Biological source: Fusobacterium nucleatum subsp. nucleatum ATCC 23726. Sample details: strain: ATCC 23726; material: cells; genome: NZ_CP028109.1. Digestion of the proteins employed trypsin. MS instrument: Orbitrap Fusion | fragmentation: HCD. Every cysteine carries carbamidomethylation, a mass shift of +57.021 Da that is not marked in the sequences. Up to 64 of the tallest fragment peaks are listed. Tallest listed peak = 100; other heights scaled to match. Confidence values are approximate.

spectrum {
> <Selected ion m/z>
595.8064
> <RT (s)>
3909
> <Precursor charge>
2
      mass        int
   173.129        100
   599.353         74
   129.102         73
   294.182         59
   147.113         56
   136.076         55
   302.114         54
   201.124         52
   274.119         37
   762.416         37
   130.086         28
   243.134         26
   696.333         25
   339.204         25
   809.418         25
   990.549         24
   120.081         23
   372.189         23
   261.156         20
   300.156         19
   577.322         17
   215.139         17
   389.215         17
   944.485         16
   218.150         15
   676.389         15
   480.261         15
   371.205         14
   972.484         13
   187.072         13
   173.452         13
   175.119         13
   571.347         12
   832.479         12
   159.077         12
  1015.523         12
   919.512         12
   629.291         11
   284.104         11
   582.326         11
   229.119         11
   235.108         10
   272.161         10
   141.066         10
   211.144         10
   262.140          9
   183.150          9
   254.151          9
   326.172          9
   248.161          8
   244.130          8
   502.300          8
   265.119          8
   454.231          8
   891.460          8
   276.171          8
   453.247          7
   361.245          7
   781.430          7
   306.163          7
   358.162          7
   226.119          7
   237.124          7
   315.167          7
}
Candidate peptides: {"ADLEYPLQNK": 0.99}
Mods: none
Monoisotopic mass: 1189.5979 Da
Mass error: +0.3 ppm
Intensity explained: 40%
Backbone bonds with an ion: 8 of 9
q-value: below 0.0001
Source protein: Asparagine--tRNA ligase (asnS, Q8RH70)
Order not fixed by the main ion series: A1-D2
Peak identities:
mz,ion
129.102,y(1)-H2O
130.086,y(1)-NH3
136.076,imm. Y
147.113,y(1)
159.077,a(2)
187.072,b(2)
244.130,y(2)-NH3
261.156,y(2)
272.161,a(3)
300.156,b(3)
339.204,internal PLQ
358.162,internal DLE
371.205,y(3)-H2O
372.189,y(3)-NH3
389.215,y(3)
453.247,internal PLQN
502.300,y(4)
582.326,y(5)-NH3
599.353,y(5)
762.416,y(6)
891.460,y(7)
Looks chimeric with: TVASGVVSEITK (2+, m/z 595.84): b(2) 201.124, y(2) 248.161, y(3) 361.245, y(5) 577.322, y(6) 676.389, y(8) 832.479, y(9) 919.512, y(10) 990.549